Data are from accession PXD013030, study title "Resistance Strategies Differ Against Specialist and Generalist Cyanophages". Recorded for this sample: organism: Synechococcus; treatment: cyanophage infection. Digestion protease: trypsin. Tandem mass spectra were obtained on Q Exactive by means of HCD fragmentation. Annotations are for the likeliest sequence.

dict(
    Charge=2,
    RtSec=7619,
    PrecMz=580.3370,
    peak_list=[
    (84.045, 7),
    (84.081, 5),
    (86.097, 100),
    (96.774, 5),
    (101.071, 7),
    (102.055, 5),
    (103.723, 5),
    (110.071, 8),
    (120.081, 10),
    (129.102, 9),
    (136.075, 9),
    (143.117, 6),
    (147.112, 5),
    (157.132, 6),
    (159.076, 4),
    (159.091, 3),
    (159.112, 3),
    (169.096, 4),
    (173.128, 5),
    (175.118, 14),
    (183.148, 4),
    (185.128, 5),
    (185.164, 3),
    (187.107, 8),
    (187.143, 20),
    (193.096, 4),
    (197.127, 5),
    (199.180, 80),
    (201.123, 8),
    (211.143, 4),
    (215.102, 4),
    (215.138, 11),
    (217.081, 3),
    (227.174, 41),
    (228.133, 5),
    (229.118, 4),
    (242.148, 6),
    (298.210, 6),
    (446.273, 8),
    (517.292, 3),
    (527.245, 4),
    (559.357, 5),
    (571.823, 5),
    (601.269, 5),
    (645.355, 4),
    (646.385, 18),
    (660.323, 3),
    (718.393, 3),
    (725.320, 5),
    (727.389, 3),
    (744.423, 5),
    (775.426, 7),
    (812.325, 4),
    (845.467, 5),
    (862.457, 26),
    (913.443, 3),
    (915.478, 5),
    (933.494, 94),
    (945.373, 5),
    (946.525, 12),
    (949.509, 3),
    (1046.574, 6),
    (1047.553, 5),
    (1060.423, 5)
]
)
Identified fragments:
ion	m/z
y1	175.118
y4	446.273
y5	559.357
y6	646.385
y7	775.426
y8	862.457
y9	933.494
y10	1046.574
b2	227.174
b3	298.210
y9-H2O	915.478
a2	199.180
p-NH3^2+	571.823
internal-IA-CO	157.132
internal-AS	159.076
internal-SI-CO	173.128
internal-IA	185.128
internal-SI	201.123
internal-SE	217.081
Imm-E-H2O	84.045
Imm-L/I	86.097
Imm-E	102.055
Sequence: IIASESISAIR
P(correct): 65%
Other possibilities: IIASESISALR (35%)